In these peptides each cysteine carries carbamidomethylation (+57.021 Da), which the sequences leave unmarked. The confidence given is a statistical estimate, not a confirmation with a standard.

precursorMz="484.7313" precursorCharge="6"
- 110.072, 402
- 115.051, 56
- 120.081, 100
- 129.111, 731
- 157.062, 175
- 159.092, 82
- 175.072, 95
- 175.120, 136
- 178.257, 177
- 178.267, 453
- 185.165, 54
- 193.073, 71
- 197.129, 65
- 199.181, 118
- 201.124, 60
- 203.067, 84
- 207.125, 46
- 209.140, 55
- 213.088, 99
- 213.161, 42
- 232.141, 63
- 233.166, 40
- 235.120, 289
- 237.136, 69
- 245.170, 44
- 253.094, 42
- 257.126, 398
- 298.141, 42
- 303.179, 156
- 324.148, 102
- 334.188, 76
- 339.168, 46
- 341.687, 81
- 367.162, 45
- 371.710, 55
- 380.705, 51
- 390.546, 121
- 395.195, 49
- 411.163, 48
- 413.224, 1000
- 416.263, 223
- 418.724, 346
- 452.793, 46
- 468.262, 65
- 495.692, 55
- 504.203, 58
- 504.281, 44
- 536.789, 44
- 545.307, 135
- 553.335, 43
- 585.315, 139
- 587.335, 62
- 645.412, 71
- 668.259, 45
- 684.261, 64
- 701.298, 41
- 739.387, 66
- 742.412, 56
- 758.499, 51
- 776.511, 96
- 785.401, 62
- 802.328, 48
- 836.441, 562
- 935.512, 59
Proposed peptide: SDWHGWMGHDPDISLPHVPGHELAGR (prob. 90%)
Formula: C129H183N39O37S; Monoisotopic mass: 2902.3358 Da; Precursor mass error: +2.9 ppm; Intensity explained: 36%; Protein match: Probable alcohol dehydrogenase protein (RHE_CH01189, Q2KAZ2); Protein positions: 40-65
Marked peaks:
- Imm-H, 110.072
- Imm-W, 159.092
- a2, 175.072
- y1, 175.120
- b2, 203.067
- y2, 232.141
- y3, 303.179
- PHV internal, 334.188
- y6^2, 341.687
- y11^3, 390.546
- y4, 416.263
- y8^2, 418.724
- y9^2, 468.262
- y10^2, 536.789
- y5, 545.307
- y11^2, 585.315
- y7, 739.387
- b14-18^2, 802.328
- y8, 836.441
- y9, 935.512

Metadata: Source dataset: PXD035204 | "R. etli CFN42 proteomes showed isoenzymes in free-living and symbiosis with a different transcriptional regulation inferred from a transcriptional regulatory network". The sample material stems from Rhizobium etli CFN 42. Experimental condition: strain: CFN42; material: bacteroids from root nodules; setting: symbiosis with Phaseolus vulgaris; time: 18 days post-inoculation. The protease here was trypsin. The spectra come from LTQ, and fragmentation was by HCD.